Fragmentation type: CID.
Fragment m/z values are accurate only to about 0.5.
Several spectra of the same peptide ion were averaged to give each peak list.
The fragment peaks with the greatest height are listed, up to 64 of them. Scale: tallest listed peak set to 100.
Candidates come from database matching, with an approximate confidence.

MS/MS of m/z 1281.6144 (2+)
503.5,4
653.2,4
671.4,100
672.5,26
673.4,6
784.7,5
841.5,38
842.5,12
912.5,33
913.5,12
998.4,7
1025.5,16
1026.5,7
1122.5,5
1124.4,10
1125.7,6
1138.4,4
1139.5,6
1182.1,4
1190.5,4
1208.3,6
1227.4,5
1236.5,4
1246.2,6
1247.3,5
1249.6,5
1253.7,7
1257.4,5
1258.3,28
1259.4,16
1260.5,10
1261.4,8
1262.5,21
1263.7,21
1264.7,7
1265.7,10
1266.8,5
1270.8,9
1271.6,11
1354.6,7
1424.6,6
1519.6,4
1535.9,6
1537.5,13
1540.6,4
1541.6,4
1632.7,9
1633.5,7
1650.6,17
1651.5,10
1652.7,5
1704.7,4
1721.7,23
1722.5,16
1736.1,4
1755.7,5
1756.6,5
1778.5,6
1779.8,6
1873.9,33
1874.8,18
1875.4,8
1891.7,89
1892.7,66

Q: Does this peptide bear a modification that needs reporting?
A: Reportable modification: yes; carbamidomethylation on C5.

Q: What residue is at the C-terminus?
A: K = lysine.

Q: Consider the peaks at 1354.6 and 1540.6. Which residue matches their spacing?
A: gap=186.0; residue=tryptophan (W); residue mass=186.1

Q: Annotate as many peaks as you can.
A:
- y6-H2O, 653.2
- y6, 671.4
- y6 isotope, 672.5
- y8, 841.5
- y8 isotope, 842.5
- y9, 912.5
- y9 isotope, 913.5
- y10, 1025.5
- y10 isotope, 1026.5
- b10-H2O, 1190.5
- b10, 1208.3
- y12-NH3, 1236.5
- y22 2+, 1246.2
- y12, 1253.7
- y13, 1354.6
- b12, 1424.6
- b13-H2O, 1519.6
- b13, 1537.5
- y14, 1540.6
- y14 isotope, 1541.6
- b14-H2O, 1632.7
- b14, 1650.6
- b14 isotope, 1651.5
- b15-NH3, 1704.7
- b15, 1721.7
- b15 isotope, 1722.5
- y16, 1755.7
- y16 isotope, 1756.6
- b17-H2O, 1873.9
- b17, 1891.7
- b17 isotope, 1892.7

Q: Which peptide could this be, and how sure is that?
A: AELSC(cam)MDSQWTDLLAGIPAVQEK
P(correct): 99%

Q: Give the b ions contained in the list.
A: b10, b12, b13, b14, b15 and b17.

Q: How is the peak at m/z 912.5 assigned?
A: At m/z 912.5 the ion is y9, which denotes the last 9 residues (AGIPAVQEK), charge 1+.

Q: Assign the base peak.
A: m/z 671.4 is identified as y6, representing the last 6 residues (PAVQEK), charge 1+.